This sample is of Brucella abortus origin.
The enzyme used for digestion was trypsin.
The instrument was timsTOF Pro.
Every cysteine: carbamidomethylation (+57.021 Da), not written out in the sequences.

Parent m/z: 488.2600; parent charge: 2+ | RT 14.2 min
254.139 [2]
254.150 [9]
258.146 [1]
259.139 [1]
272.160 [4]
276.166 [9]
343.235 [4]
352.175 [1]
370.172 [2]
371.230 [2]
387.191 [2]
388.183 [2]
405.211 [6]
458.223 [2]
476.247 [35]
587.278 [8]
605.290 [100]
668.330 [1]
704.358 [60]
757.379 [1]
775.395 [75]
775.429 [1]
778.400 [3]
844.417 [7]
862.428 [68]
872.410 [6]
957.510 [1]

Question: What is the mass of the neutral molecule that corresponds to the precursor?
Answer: A neutral mass of 974.505 Da follows from (m/z − 1.00728) × 2.

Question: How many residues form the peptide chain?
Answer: Its length is 9 residues.

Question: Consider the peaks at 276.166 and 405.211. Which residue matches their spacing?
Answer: The distance between the peaks is 129.045, which fits the residue mass of glutamate (E), 129.043.

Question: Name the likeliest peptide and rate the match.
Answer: LSAVEAETR
Posterior probability: 99%

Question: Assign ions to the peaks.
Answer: 276.166 = y2; 405.211 = y3; 476.247 = y4; 605.290 = y5; 704.358 = y6; 775.395 = y7; 862.428 = y8; 272.160 = b3; 371.230 = b4; 259.139 = y2-NH3; 388.183 = y3-NH3; 587.278 = y5-H2O; 757.379 = y7-H2O; 844.417 = y8-H2O; 254.150 = b3-H2O; 343.235 = a4; 258.146 = internal SAV